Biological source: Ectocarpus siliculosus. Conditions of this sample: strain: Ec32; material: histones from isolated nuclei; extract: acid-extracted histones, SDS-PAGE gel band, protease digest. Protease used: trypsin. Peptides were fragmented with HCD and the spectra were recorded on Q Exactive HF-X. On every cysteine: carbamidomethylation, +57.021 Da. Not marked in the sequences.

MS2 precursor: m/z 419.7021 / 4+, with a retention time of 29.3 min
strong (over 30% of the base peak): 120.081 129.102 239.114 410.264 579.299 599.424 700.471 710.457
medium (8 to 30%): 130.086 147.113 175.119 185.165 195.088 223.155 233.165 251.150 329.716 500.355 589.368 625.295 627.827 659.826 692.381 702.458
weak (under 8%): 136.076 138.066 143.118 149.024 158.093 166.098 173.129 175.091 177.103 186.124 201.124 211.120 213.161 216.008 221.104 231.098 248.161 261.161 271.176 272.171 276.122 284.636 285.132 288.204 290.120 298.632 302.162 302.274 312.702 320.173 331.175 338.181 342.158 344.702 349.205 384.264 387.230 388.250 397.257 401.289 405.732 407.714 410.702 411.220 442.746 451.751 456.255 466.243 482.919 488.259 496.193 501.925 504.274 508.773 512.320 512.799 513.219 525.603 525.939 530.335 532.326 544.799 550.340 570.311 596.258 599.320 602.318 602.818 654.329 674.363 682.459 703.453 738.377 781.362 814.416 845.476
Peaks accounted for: 120.08 (F immonium); 129.10 (y1-H2O); 130.09 (y1-NH3); 147.11 (y1); 177.10 (a2); 329.72 (y5++); 342.16 (b3); 387.23 (y6++); 442.75 (y7-H2O++); 451.75 (y7++); 496.19 (b5-NH3); 508.77 (y8++); 513.22 (b5); 596.26 (b6-CH4SO)
Putative peptide: GFHGNM[Oxidation]NEDLRLEK 90%
Mods: oxidation on M6
Formula: C70H110N22O24S
Theoretical neutral mass: 1674.7784 Da
Explained intensity: 18%
Cleavages seen: 7 of 13
Taxon: Ectocarpus siliculosus